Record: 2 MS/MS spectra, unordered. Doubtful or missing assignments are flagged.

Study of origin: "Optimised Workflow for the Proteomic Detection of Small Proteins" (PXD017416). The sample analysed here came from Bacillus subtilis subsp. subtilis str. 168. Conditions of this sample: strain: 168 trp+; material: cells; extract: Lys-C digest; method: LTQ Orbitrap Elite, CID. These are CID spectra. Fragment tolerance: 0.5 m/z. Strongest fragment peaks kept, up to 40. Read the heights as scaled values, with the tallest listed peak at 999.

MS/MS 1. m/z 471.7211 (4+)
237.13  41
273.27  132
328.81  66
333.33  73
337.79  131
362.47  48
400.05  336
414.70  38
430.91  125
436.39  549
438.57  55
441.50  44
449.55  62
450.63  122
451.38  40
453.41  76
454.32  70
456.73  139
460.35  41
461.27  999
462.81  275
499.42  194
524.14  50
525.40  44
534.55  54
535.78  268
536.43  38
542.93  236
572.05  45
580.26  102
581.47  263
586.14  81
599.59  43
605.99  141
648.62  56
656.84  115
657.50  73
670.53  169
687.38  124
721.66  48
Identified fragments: 273.27 -> y4^2, 337.79 -> y5^2 +E, 430.91 -> y7^2 +AD, 499.42 -> y8^2 +H, 542.93 -> y9^2 +S, 599.59 -> y10^2 +I, 400.05 -> y10^3, 656.84 -> y11^2 +D, 535.78 -> y13^3 +YE, 581.47 -> y14^3 +H, 687.38 -> b5, 605.99 -> b10^2, 670.53 -> b11^2 +E, 580.26 -> b14^3 +NRQ
Putative peptide: (carb)-VHYEDISHADENRQK
Reliability: 0.70

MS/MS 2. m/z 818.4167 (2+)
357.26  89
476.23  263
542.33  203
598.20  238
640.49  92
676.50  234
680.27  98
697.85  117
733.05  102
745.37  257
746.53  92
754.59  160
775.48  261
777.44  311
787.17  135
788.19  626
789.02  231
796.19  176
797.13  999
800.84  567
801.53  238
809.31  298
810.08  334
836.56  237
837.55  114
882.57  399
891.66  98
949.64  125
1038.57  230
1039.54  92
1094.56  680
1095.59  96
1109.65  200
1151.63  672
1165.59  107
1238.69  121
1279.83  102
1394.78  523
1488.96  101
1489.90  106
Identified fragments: 476.23 -> y4, 676.50 -> y6 +SI, 777.44 -> y7 +T, 1094.56 -> y10 +PGY, 1151.63 -> y11 +G, 1279.83 -> y12 +Q, 640.49 -> y12^2, 1394.78 -> y13 +D, 697.85 -> y13^2, 754.59 -> y14^2 +I, 357.26 -> b3 +(cam)-AID, 542.33 -> b5 +QG, 809.31 -> precursor-18^2, 1095.59 -> y10+i
Putative peptide: (cam)-AIDQGPGYTSISLEK
Reliability: 0.70